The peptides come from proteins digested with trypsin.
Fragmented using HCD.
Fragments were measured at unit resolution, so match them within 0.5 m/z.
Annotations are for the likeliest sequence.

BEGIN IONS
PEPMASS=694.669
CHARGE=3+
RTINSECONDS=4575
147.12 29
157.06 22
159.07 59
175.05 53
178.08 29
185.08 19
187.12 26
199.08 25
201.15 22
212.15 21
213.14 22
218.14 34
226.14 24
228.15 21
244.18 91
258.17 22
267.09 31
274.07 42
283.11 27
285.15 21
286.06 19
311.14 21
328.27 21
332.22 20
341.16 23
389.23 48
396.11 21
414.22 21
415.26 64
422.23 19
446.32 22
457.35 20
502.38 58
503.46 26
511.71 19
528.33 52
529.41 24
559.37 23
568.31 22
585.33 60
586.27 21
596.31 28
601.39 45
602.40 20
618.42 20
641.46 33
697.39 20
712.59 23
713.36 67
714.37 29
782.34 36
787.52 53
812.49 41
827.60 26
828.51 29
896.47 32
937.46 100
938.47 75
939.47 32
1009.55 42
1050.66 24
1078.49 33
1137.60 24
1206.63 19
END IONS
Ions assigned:
- 147.12: y1
- 201.15: y2-NH3
- 218.14: y2
- 332.22: y3
- 389.23: y4
- 502.38: y5
- 503.46: y5 isotope
- 601.39: y6
- 602.40: y6 isotope
- 618.42: b4
- 787.52: y8
- 937.46: b7
- 938.47: b7 isotope
- 1137.60: b9
First choice: [Carbamidomethyl]-FFEHFGDLSSADAVLGNAK
Confidence: low, 40%
Not ruled out: FFEH[Carbamidomethyl]FGDLSSADAVLGNAK (very low, 25%); FFE[Carbamidomethyl]HFGDLSSADAVLGNAK (very low, 5%)